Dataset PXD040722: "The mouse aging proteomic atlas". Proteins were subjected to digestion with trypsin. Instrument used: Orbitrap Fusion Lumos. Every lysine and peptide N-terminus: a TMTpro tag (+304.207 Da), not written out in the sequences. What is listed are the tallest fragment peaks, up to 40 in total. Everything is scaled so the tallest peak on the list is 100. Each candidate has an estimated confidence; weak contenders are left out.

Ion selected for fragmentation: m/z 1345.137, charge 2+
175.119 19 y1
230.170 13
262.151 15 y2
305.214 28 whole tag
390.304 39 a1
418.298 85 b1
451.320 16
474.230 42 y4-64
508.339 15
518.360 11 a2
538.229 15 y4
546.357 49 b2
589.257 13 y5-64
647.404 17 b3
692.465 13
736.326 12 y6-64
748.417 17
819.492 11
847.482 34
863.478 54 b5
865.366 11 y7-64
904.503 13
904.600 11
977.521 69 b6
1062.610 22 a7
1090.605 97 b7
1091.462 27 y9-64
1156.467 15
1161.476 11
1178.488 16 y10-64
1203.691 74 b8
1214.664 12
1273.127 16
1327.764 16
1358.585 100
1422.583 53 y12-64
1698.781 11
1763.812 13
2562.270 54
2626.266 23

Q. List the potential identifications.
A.
1. LQTTDNLLPM(+15.99)SPEEFDEM(+15.99)SR - high, 99%

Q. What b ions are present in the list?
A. b1, b2, b3, b5, b6, b7 and b8.